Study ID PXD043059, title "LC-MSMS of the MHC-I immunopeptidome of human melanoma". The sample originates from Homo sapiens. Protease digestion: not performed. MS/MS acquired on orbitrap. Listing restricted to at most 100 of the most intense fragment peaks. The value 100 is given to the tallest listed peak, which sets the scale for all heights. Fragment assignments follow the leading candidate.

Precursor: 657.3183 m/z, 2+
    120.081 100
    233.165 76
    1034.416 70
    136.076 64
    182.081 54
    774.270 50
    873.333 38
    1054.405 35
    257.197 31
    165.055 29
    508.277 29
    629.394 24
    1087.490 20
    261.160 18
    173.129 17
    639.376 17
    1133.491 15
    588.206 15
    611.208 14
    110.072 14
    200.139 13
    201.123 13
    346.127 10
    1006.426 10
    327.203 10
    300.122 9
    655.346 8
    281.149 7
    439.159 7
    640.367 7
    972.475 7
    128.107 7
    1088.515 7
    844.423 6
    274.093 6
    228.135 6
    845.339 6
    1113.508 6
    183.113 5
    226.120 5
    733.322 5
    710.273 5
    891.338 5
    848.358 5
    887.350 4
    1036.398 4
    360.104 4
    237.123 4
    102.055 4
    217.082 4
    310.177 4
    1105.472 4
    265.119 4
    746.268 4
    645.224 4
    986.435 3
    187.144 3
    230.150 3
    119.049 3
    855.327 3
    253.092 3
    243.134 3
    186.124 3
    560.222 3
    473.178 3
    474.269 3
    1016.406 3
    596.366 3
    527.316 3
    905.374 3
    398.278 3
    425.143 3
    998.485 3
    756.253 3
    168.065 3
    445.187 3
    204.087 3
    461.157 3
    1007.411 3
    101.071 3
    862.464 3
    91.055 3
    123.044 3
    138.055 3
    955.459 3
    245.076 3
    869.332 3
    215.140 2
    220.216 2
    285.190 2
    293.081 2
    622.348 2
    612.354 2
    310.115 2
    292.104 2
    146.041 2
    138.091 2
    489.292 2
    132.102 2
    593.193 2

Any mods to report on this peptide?
None to report.

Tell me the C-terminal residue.
That is tyrosine (Y).

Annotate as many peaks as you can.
{"120.081": "imm(F)", "136.076": "imm(Y)", "182.081": "y1+", "508.277": "y4+", "173.129": "a2+", "201.123": "b2+", "346.127": "internal TDE", "327.203": "internal PTK", "655.346": "y5+", "1113.508": "y9+", "183.113": "b2-H2O+", "360.104": "internal DED", "102.055": "imm(E)", "310.177": "y2+", "986.435": "b9-H2O+", "560.222": "b5+", "474.269": "internal FPTK", "998.485": "y8+", "445.187": "b4+"}

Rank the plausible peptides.
VTDEDVFPTKY
Confidence: near certain
Could also be: none